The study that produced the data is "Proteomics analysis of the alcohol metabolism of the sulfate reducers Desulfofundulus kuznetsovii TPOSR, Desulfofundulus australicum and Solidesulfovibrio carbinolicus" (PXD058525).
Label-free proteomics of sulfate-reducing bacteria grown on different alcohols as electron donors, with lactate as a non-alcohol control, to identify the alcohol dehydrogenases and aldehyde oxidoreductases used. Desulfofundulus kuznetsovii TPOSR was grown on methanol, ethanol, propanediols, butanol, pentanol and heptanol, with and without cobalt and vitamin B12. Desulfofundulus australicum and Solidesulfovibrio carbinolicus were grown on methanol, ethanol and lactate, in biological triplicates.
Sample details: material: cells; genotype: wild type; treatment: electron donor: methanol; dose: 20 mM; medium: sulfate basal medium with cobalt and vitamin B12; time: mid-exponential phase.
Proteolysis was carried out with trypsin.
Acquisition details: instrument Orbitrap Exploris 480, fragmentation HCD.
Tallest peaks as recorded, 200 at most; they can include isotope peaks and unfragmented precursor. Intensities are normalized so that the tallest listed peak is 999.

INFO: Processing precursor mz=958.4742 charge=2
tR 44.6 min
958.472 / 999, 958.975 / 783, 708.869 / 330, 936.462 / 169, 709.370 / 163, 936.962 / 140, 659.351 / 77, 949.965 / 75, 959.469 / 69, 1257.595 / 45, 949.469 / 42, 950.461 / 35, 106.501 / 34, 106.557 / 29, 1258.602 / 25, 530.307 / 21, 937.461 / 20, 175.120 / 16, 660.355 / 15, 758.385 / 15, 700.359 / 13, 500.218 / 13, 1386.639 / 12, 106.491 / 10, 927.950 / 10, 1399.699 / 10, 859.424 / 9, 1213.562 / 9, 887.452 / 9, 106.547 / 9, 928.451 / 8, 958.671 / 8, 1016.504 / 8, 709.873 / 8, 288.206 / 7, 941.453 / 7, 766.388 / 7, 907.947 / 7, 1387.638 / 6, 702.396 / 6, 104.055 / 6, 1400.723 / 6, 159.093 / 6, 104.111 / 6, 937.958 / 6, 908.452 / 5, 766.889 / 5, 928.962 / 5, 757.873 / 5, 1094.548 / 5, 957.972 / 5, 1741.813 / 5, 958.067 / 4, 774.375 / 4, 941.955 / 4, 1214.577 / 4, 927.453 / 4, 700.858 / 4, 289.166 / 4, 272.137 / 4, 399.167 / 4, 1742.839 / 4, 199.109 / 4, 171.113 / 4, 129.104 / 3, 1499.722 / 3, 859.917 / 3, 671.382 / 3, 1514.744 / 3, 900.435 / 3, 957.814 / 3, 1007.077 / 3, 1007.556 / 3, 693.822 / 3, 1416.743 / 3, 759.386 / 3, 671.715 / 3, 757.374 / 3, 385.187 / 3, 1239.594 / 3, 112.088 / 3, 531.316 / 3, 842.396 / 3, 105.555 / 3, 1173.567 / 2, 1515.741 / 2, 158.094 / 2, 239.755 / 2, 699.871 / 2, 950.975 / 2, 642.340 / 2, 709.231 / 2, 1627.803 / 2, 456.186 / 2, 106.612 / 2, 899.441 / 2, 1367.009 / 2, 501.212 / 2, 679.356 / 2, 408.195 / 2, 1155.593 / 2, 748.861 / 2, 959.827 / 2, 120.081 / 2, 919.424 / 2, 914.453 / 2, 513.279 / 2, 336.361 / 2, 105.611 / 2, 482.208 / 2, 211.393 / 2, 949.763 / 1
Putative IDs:
1. TPWDPFRELDELQNR | high
Precursor mass error: +6.0 ppm | Share of listed intensity explained: 83% | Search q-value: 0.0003 | From protein: Hsp20/alpha crystallin family protein (C3Y92_06050, A0A4P6HJQ2) | Precursor neutral mass: 1914.934 Da | Termini: one end was not made by the enzyme | Residues the ladder does not order: P5-R7
Ions assigned: {"112.088": "imm R-NH3", "120.081": "imm F", "158.094": "y1-NH3+", "159.093": "imm W", "171.113": "a2+", "175.120": "y1+", "199.109": "b2+", "272.137": "y2-NH3+", "289.166": "y2+", "385.187": "b3+", "399.167": "internal-PWD", "482.208": "b4-H2O+", "500.218": "b4+", "513.279": "y4-NH3+", "530.307": "y4+", "659.351": "y5+", "660.355": "y5+ 13C", "693.822": "b11++", "699.871": "y11-H2O++", "700.359": "y11-NH3++", "700.858": "y11-NH3++ 13C", "708.869": "y11++", "709.370": "y11++ 13C", "709.873": "y11++ 13C2", "757.374": "y12-H2O++", "757.873": "y12-NH3++", "758.385": "internal-PFRELD", "759.386": "internal-PFRELD 13C", "766.388": "y12++", "766.889": "y12++ 13C", "774.375": "y6+", "859.424": "y13++", "887.452": "y7+", "899.441": "y14-NH3++", "900.435": "b7+", "907.947": "y14++", "908.452": "y14++ 13C", "949.469": "precursor-H2O++", "949.965": "precursor-NH3++", "950.461": "precursor-NH3++ 13C", "958.472": "precursor++", "958.975": "precursor++ 13C", "959.469": "precursor++ 13C2", "1016.504": "y8+", "1155.593": "y9-NH3+", "1239.594": "b10-H2O+", "1257.595": "b10+", "1258.602": "b10+ 13C", "1386.639": "b11+", "1387.638": "b11+ 13C", "1399.699": "y11-NH3+", "1416.743": "y11+", "1499.722": "b12+", "1514.744": "y12-NH3+", "1515.741": "y12-NH3+ 13C", "1627.803": "b13+", "1741.813": "b14+"}